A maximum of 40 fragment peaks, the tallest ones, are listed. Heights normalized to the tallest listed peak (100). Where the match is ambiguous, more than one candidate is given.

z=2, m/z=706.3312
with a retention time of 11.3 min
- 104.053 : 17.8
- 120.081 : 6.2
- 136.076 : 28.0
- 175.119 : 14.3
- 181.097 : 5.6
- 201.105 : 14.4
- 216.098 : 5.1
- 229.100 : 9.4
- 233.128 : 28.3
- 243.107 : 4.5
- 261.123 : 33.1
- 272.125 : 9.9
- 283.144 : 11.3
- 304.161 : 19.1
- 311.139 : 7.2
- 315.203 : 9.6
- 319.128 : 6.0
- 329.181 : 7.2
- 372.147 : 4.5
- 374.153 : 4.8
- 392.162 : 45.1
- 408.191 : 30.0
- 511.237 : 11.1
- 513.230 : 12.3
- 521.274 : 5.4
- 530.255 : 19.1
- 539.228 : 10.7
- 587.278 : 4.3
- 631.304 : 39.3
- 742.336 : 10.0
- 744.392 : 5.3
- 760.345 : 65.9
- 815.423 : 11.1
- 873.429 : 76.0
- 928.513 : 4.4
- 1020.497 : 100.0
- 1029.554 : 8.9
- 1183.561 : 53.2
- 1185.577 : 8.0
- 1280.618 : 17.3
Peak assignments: 175.119 = y1, 304.161 = y2, 530.255 = y4, 631.304 = y5, 760.345 = y6, 873.429 = y7, 1020.497 = y8, 1183.561 = y9, 1280.618 = y10, 229.100 = b2, 392.162 = b3, 539.228 = b4, 513.230 = y4-NH3, 742.336 = y6-H2O, 374.153 = b3-H2O, 201.105 = a2, 511.237 = a4, 233.128 = int(PY-CO), 261.123 = int(PY), 283.144 = int(YF-CO), 311.139 = int(YF), 408.191 = int(PYF), 521.274 = int(PYFI), 104.053 = M immonium, 120.081 = F immonium, 136.076 = Y immonium
Candidate peptides:
1) MPYFIETPEER, 0.99
Modified residues: none
Intensity explained: 88%
Cleavages seen: 9 of 10
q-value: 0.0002
Precursor neutral mass: 1410.648 Da
Order taken from the database: P8-E9

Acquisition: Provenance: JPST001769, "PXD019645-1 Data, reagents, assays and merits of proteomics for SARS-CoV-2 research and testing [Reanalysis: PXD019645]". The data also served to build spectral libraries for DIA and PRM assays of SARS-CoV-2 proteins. The sample was digested using trypsin. MS used: Orbitrap Fusion Lumos.